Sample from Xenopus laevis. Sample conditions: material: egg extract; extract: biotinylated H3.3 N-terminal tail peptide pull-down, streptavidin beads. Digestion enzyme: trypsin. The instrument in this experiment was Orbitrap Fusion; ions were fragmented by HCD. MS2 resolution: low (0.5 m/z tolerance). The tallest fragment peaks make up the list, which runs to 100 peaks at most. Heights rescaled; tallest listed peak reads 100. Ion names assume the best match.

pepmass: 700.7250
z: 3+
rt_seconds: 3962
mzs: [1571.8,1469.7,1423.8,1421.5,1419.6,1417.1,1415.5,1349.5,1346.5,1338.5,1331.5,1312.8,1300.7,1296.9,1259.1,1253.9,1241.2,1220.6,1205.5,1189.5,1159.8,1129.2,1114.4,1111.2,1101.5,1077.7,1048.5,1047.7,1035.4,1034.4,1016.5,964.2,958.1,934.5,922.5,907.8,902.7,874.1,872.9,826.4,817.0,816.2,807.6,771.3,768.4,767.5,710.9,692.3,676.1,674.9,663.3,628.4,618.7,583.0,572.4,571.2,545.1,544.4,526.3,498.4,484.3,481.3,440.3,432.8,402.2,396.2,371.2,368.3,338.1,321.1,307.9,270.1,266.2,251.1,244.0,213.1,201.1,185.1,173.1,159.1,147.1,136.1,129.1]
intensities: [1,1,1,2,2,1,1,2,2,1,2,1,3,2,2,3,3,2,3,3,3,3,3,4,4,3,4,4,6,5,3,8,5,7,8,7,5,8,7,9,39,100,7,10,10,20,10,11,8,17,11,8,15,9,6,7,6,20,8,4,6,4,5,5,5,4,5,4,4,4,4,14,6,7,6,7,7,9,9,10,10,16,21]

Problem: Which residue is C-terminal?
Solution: The residue is arginine (R).

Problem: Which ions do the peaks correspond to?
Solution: [(173.1, "a2 or y3^2"), (201.1, "b2"), (251.1, "y4^2"), (270.1, "y2-H2O"), (307.9, "y5^2"), (484.3, "y4-NH3"), (526.3, "y10^2"), (544.4, "y17^3"), (583.0, "y11^2 or y18^3"), (618.7, "y12^2"), (663.3, "b8-H2O"), (674.9, "y13^2"), (710.9, "y14^2"), (767.5, "y16^2"), (816.2, "y17^2")]

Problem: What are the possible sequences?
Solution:
  AEGPDPGGALALGPSVPIRGIR, high, 99%

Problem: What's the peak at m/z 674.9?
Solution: That's y13^2 at m/z 674.9, in other words the last 13 residues (LALGPSVPIRGIR), charge 2+.